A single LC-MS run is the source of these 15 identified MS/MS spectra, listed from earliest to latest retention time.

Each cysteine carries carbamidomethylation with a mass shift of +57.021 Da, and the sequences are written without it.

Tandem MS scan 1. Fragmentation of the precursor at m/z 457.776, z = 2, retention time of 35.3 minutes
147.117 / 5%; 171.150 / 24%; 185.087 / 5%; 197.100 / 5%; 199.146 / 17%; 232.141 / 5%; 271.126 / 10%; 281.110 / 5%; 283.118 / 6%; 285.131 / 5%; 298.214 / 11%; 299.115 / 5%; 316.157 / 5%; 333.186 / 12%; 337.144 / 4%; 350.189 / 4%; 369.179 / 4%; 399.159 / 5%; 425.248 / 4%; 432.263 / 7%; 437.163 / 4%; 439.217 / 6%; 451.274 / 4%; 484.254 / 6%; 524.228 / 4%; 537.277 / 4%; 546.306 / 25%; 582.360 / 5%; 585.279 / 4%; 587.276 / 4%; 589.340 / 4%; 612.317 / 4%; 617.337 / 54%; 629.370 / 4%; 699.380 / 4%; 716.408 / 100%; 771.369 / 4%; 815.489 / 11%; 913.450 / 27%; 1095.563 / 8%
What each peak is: 232.141 y2, 333.186 y3, 432.263 y4, 546.306 y5, 617.337 y6, 716.408 y7, 815.489 y8, 199.146 b2, 298.214 b3, 582.360 b6, 316.157 y3-NH3, 699.380 y7-NH3, 350.189 y7-NH3^2+, 171.150 a2
Suggested sequence: VVVANVTGR
Chance of being right: 99%
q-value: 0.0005

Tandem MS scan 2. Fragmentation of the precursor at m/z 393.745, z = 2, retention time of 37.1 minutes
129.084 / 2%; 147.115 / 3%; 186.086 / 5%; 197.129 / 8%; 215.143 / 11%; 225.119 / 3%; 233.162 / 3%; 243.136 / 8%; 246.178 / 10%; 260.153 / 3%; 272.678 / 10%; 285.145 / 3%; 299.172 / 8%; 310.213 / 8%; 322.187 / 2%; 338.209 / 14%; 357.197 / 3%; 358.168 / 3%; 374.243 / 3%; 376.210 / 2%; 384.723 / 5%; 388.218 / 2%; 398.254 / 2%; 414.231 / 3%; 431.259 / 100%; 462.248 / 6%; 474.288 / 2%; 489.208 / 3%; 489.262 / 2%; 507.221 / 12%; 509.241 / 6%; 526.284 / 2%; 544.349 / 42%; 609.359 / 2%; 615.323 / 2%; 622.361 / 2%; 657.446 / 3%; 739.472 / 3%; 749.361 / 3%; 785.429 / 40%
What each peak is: 147.115 y1, 374.243 y3, 431.259 y4, 544.349 y5, 272.678 y5^2+, 243.136 b2, 414.231 y4-NH3, 338.209 b3-H2O, 622.361 b6-H2O, 215.143 a2, 299.172 IGQ internal
Suggested sequence: ELIGQVK
Chance of being right: 95%
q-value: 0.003

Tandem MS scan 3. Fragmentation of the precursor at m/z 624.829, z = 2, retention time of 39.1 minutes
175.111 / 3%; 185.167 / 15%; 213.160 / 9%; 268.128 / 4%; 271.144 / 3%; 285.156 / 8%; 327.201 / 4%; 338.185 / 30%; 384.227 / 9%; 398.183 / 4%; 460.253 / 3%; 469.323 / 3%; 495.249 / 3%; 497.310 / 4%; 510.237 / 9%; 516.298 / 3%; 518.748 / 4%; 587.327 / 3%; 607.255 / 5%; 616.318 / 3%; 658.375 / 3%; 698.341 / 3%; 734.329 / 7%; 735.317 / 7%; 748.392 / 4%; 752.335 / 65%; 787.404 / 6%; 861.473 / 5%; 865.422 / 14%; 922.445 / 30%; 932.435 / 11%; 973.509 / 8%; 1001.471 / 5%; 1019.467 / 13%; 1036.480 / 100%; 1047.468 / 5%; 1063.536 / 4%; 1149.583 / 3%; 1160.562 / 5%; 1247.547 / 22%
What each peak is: 338.185 y2, 510.237 y4, 752.335 y6, 865.422 y7, 922.445 y8, 1036.480 y9, 518.748 y9^2+, 1149.583 y10, 213.160 b2, 327.201 b3, 384.227 b4, 497.310 b5, 607.255 y5-NH3, 734.329 y6-H2O, 735.317 y6-NH3, 1019.467 y9-NH3, 185.167 a2, 616.318 prec-NH3^2+, 285.156 ING internal
Suggested sequence: VINGIQNGDYR
Chance of being right: 99%
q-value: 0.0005

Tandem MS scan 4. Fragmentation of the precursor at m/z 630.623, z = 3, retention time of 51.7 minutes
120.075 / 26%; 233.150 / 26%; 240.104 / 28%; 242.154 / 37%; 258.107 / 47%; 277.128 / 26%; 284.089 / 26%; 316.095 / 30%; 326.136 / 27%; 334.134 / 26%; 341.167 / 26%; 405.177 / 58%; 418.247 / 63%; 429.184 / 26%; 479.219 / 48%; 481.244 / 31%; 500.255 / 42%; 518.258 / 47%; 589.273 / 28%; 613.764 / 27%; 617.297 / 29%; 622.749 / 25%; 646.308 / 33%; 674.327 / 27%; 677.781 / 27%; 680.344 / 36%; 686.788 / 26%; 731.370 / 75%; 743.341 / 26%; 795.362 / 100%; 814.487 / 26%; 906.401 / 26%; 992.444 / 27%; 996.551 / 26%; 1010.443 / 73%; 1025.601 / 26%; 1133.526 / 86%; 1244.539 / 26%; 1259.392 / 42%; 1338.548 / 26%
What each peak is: 795.362 y7, 1010.443 y9, 622.749 y11^2+, 686.788 y12^2+, 743.341 y13^2+, 258.107 b3, 405.177 b4, 518.258 b5, 646.308 b6, 992.444 y9-H2O, 677.781 y12-H2O^2+, 500.255 b5-H2O
Suggested sequence: AGEFLQSM[Oxidation]SQDM[Oxidation]DSIAK
Chance of being right: 90%
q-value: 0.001

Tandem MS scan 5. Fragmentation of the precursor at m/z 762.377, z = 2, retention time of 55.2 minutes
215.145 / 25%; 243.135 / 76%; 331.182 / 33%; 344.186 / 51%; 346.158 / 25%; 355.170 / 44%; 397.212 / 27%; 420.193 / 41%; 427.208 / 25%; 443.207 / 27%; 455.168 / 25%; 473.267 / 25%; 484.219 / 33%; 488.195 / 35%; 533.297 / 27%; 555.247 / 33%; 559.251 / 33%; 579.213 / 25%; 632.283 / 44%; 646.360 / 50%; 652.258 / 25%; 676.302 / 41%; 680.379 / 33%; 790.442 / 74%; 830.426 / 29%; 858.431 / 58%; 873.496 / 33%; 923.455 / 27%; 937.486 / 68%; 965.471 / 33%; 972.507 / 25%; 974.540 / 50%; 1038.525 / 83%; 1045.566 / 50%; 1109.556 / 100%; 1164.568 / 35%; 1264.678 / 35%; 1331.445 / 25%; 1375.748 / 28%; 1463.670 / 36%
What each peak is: 533.297 y5, 790.442 y8, 937.486 y9, 1038.525 y10, 1109.556 y11, 243.135 b2, 344.186 b3, 1045.566 y11-CH4SO, 397.212 b4-H2O, 215.145 a2
Suggested sequence: LETAATM[Oxidation]GSLLDGTK
Chance of being right: 90%
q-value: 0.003

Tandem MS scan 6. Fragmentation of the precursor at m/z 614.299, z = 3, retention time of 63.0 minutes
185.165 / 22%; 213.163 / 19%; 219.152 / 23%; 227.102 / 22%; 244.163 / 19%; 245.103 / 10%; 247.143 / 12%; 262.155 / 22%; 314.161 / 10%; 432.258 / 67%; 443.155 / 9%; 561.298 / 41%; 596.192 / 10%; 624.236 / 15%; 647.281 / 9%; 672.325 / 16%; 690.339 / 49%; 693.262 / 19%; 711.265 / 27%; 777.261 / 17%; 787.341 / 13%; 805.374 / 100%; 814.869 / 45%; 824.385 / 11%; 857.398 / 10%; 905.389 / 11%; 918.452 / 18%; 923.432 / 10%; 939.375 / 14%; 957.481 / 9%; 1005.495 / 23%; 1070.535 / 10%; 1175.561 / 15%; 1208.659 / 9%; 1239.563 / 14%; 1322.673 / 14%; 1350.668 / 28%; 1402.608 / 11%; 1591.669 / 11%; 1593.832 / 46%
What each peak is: 262.155 y2, 432.258 y4, 561.298 y5, 690.339 y6, 805.374 y7, 918.452 y8, 1005.495 y9, 1239.563 y11, 1402.608 y12, 814.869 y14^2+, 213.163 b2, 923.432 b8, 672.325 y6-H2O, 1175.561 y11-CH4SO, 185.165 a2, 624.236 PEYSM[Oxidation] internal
Suggested sequence: LVPEYSM[Oxidation]SLDEEGISR
Chance of being right: 99%
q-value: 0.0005

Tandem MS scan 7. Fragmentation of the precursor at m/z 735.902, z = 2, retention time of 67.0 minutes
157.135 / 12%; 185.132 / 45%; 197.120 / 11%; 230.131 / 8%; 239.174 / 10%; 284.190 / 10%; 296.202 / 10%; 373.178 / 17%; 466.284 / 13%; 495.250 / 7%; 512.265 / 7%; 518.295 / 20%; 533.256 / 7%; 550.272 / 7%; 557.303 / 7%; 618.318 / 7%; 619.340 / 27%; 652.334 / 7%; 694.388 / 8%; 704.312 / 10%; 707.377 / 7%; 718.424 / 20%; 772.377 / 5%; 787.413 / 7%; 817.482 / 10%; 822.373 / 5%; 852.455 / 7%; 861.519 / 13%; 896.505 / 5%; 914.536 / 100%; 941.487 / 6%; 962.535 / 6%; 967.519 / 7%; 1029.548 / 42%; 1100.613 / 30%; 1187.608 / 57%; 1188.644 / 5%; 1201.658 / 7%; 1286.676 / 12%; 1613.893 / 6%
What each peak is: 518.295 y5, 619.340 y6, 817.482 y8, 914.536 y9, 1029.548 y10, 1100.613 y11, 1187.608 y12, 1286.676 y13, 185.132 b2, 557.303 b6, 896.505 y9-H2O, 157.135 a2
Suggested sequence: ALVSADPVVTSIGNK
Chance of being right: 90%
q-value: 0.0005

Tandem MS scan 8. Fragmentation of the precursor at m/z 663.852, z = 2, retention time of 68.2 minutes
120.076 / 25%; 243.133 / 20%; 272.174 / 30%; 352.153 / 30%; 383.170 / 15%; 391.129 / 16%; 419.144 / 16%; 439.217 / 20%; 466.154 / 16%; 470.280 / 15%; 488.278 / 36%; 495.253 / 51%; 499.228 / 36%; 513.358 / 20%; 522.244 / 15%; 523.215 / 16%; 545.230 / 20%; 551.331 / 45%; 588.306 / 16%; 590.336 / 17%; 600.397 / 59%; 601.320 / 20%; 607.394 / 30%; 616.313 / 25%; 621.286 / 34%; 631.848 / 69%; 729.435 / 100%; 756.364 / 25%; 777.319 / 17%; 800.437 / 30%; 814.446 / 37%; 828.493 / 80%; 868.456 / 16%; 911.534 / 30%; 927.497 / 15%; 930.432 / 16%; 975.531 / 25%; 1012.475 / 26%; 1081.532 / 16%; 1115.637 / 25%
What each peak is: 272.174 y2, 513.358 y4, 600.397 y5, 729.435 y6, 828.493 y7, 975.531 y8, 488.278 y8^2+, 1115.637 y10-CH4SO
Suggested sequence: FGFM[Oxidation]VESLKPR
Chance of being right: 99%
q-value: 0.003

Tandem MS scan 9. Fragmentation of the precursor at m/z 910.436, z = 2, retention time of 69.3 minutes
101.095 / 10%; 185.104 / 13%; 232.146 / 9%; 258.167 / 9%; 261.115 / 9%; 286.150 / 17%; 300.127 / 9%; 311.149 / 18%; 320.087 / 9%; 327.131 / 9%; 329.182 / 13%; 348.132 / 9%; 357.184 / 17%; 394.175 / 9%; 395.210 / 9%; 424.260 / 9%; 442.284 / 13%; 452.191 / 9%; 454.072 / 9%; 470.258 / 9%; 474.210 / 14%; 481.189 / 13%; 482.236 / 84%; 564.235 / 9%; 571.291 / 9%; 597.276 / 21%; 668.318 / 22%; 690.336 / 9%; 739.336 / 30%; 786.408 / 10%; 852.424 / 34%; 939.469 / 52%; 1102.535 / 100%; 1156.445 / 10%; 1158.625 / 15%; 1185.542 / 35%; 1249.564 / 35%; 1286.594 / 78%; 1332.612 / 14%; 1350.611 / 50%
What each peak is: 232.146 y2, 395.210 y3, 482.236 y4, 597.276 y5, 668.318 y6, 739.336 y7, 852.424 y8, 939.469 y9, 1102.535 y10, 1249.564 y11, 1350.611 y12, 357.184 b4, 470.258 b5, 1332.612 y12-H2O, 329.182 a4
Suggested sequence: LADGITM[Oxidation]YSIAADSYGR
Chance of being right: 99%
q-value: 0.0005

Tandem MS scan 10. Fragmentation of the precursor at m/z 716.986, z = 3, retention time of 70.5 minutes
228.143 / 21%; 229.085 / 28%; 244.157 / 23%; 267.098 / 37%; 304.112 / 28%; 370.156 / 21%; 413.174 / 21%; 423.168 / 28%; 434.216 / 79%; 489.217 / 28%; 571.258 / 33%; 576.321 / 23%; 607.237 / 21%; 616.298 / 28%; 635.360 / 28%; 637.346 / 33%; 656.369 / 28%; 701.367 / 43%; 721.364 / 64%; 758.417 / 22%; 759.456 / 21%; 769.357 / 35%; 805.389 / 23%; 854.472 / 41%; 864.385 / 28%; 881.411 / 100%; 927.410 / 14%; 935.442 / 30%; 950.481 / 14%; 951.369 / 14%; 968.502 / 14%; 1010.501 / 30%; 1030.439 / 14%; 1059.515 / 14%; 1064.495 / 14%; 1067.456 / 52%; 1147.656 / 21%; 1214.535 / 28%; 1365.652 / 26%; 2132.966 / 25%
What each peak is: 434.216 y4, 721.364 y7, 881.411 y8, 1067.456 y10, 1214.535 y11, 489.217 b4, 701.367 b6, 935.442 b8, 864.385 y8-NH3, 571.258 b5-NH3, 1064.495 b9-H2O
Suggested sequence: LNNM[Oxidation]VISM[Oxidation]FGECSSITDAK
Chance of being right: 90%
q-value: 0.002

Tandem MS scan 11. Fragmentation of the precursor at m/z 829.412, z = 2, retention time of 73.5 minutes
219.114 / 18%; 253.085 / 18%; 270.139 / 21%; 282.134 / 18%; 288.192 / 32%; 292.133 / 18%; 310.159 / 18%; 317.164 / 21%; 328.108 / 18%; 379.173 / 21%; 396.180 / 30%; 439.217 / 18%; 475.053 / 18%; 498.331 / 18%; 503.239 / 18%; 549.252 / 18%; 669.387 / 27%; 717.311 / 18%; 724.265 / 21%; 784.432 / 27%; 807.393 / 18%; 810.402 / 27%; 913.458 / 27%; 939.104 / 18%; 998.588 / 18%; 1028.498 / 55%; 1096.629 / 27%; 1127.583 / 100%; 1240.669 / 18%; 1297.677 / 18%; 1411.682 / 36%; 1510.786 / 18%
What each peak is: 498.331 y4, 784.432 y7, 913.458 y8, 1028.498 y9, 1127.583 y10, 1240.669 y11, 1297.677 y12, 1510.786 y14, 810.402 b8-CH4SO, 219.114 a2
Suggested sequence: M[Oxidation]VNGLVDEDGNPLLR
Chance of being right: 99%
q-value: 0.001

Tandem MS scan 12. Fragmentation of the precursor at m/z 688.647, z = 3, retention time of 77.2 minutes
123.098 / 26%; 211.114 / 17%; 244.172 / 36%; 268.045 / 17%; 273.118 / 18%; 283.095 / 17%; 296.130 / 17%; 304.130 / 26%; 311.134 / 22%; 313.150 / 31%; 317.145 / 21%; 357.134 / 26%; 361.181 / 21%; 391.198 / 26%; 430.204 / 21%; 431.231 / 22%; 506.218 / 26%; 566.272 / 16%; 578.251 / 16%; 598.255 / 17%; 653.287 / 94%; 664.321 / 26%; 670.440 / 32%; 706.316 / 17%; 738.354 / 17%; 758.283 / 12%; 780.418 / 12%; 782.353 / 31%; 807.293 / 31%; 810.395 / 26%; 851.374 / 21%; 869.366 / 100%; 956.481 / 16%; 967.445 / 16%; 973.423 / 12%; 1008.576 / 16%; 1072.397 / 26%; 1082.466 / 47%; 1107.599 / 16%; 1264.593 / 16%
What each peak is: 391.198 y3, 506.218 y4, 653.287 y5, 869.366 y7, 738.354 b6, 967.445 b8, 1082.466 b9, 706.316 b12^2+
Suggested sequence: KFPM[Oxidation]FADNDLSEFDESR
Chance of being right: 90%
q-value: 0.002

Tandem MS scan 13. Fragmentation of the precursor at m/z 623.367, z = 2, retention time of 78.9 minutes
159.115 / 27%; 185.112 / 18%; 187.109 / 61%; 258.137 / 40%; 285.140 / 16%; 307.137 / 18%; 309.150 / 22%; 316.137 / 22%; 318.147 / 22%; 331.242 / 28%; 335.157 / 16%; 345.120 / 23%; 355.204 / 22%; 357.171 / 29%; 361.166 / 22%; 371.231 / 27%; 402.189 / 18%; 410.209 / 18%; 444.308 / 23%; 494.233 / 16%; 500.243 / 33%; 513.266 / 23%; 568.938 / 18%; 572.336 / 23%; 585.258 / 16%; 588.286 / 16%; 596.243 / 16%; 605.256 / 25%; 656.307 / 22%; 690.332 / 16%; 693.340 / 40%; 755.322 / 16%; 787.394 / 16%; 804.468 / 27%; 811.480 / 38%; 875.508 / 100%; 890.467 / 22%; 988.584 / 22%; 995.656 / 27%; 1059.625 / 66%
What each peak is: 804.468 y7, 875.508 y8, 988.584 y9, 1059.625 y10, 187.109 b2, 371.231 b4, 159.115 a2
Suggested sequence: SVAIANM[Oxidation]VLALK
Chance of being right: 90%
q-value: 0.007

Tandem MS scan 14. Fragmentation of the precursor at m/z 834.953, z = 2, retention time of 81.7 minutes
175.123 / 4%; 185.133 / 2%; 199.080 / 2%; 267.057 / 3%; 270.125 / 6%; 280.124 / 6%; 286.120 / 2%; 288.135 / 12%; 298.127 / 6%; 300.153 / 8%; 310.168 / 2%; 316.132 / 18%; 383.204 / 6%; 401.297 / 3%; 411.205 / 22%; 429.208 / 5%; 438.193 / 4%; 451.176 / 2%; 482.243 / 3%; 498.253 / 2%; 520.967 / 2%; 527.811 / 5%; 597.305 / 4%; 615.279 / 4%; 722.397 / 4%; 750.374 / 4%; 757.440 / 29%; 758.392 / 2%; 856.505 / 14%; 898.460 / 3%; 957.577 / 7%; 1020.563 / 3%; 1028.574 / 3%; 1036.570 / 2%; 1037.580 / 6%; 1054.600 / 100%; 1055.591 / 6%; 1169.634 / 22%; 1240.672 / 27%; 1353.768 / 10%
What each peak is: 175.123 y1, 401.297 y3, 757.440 y7, 856.505 y8, 1054.600 y10, 527.811 y10^2+, 1169.634 y11, 1240.672 y12, 1353.768 y13, 316.132 b2, 429.208 b3, 615.279 b5, 1036.570 y10-H2O, 1037.580 y10-NH3, 411.205 b3-H2O, 482.243 b4-H2O, 288.135 a2
Suggested sequence: EWLADPTVGNNAIIR
Chance of being right: 90%
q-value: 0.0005

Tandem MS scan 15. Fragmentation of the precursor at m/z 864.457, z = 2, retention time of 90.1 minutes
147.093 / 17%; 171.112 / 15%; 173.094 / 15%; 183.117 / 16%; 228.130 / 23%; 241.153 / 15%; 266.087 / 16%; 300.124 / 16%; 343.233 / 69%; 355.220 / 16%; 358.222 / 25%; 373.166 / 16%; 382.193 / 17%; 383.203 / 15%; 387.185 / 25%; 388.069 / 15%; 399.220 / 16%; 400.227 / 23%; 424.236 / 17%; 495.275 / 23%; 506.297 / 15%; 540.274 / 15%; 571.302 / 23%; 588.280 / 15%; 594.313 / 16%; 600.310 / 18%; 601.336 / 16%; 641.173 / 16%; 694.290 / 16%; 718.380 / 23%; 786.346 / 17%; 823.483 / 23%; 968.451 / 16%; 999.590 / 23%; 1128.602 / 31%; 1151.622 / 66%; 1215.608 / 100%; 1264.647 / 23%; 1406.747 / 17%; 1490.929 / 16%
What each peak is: 343.233 y3, 506.297 y4, 823.483 y7, 1128.602 y10, 1215.608 y11, 173.094 b2, 400.227 b4, 1151.622 y11-CH4SO
Suggested sequence: TALNLSGTM[Oxidation]LGFYPVK
Chance of being right: 90%
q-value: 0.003

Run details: The sample was obtained from Arabidopsis thaliana. Samples loaded on concentrator gel, in-gel trypsin digestion (Bruker Proteineer); nanoLC on BEH C18 column, 150 min gradient; TripleTOF 5600, positive ESI, information-dependent acquisition. The digesting enzyme was trypsin. Measurements were performed with TripleTOF 5600 as the instrument.